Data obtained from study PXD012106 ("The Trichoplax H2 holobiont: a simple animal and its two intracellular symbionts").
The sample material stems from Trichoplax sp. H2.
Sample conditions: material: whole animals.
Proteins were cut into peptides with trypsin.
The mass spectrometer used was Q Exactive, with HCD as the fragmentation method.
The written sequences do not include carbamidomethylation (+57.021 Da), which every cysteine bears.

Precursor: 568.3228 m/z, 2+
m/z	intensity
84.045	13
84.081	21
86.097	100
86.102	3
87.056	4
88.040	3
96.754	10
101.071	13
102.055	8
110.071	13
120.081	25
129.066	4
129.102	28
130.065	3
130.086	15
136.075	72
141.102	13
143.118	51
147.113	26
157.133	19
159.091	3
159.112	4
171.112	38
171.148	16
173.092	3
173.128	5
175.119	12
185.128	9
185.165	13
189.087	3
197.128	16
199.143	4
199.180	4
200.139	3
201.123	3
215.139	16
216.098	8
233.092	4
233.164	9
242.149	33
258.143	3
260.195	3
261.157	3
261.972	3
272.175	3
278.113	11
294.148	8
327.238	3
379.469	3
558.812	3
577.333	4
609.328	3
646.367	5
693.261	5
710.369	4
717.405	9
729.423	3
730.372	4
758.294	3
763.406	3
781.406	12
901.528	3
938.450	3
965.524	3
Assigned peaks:
  84.081 imm(K-NH3)
  86.097 imm(L/I)
  129.102 y1-H2O
  130.086 y1-NH3
  143.118 a2
  147.113 y1
  171.112 b2
  242.149 b3
  294.148 y2
  609.328 y5
  710.369 y6
  729.423 b8
  763.406 y7-H2O
  781.406 y7
  901.528 y9-CH4SO
  965.524 y9
Hits:
1) AVALATTTLM[Oxidation]K 99%
Share of listed intensity explained: 46%
Residues whose order the peaks leave open: A1-V2